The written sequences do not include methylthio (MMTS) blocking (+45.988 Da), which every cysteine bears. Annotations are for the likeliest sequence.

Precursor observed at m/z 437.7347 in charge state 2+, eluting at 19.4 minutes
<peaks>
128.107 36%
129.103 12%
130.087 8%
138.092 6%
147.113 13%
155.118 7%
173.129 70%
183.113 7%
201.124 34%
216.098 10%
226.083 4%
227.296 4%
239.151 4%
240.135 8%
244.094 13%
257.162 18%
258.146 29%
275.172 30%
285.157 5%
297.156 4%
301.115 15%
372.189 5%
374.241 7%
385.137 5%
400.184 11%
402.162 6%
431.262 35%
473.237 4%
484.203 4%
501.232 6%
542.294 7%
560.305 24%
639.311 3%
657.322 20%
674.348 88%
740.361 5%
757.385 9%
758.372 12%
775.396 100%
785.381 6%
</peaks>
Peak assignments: y1-H2O = 129.103 | y1-NH3 = 130.087 | y1 = 147.113 | a2 = 173.129 | b2-H2O = 183.113 | b2 = 201.124 | internal TN = 216.098 | internal NE-H2O = 226.083 | internal NE = 244.094 | y2-H2O = 257.162 | y2-NH3 = 258.146 | y2 = 275.172 | internal GVQ = 285.157 | b3-H2O = 297.156 | internal NEG = 301.115 | y3 = 374.241 | internal NEGV = 400.184 | internal TNEG = 402.162 | y4 = 431.262 | a5 = 473.237 | b5-NH3 = 484.203 | b5 = 501.232 | y5-H2O = 542.294 | y5 = 560.305 | y6-NH3 = 657.322 | y6 = 674.348 | y7-H2O = 757.385 | y7-NH3 = 758.372 | y7 = 775.396
Shortlist: {"VTNEGVQK": 0.99}
Theoretical neutral mass: 873.4556 Da; Mass error: -0.9 ppm; Intensity explained: 87%; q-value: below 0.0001; Neutral mass: 873.455 Da; Residues whose order the peaks leave open: none

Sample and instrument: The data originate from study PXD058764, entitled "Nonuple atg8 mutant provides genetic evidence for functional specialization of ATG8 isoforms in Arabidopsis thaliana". The biological material was derived from Arabidopsis thaliana. Sample details: strain: Col-0; material: seedlings, 7-day-old; extract: streptavidin pull-down of biotinylated proteins, on-bead trypsin digest. The digest was prepared with trypsin. Measured on Orbitrap Exploris 480 (HCD).